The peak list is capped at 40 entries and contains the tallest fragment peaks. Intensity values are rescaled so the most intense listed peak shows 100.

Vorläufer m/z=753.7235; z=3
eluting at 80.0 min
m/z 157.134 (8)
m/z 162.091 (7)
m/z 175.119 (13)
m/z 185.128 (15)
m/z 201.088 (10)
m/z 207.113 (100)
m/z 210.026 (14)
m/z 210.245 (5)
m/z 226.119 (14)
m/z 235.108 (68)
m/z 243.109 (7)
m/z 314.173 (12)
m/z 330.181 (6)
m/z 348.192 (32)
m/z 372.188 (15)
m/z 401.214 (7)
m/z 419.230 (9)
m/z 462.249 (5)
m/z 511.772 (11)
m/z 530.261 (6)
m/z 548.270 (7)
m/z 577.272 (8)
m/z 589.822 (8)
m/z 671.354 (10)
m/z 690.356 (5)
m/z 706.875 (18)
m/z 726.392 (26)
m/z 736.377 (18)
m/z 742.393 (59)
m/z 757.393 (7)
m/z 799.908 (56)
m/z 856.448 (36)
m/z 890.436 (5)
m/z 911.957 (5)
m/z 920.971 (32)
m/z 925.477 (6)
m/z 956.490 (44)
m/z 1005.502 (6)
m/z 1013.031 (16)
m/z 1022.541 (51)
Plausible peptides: {"SFLAEIDAAYRPPAPTAQNAR": "almost certain, 99%"}
PTMs: none; Formula: C100H155N29O31; Calculated mass: 2258.1444 Da; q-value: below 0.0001; Measured neutral mass: 2258.149 Da
Ions assigned:
157.134	int LA-CO
175.119	y1
185.128	int LA
201.088	int AE
207.113	a2
235.108	b2
243.109	int QN
314.173	int LAE
330.181	b3-H2O
348.192	b3
401.214	b4-H2O
419.230	b4
462.249	int AAYR
511.772	y10 2+
530.261	b5-H2O
548.270	b5
589.822	y11 2+
671.354	y12 2+
706.875	y13 2+
742.393	y14 2+
757.393	y7
799.908	y15 2+
856.448	y16 2+
911.957	y17-H2O 2+
920.971	y17 2+
925.477	y9
956.490	y18 2+
1005.502	y10-NH3
1013.031	y19 2+
1022.541	y10

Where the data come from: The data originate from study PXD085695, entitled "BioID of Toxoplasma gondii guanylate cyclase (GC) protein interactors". Sample source (organism): Toxoplasma gondii RH. The study looks for proteins that interact with the Toxoplasma gondii guanylate cyclase (GC) complex using BioID proximity labeling. Tachyzoites expressing endogenously tagged GC-BirA-3HA and parental untagged tachyzoites were labeled with biotin, and biotinylated proteins were captured on streptavidin beads and identified by LC-MS/MS, with two biological replicates per line. Sample conditions: strain: RH; material: tachyzoites (purified from human foreskin fibroblasts); treatment: biotin 160 µM; time: 18 h; medium: D10 medium on human foreskin fibroblasts; extract: streptavidin pull-down of biotinylated proteins, on-bead trypsin digest. Proteins were subjected to digestion with trypsin. The mass spectrometer was Q Exactive.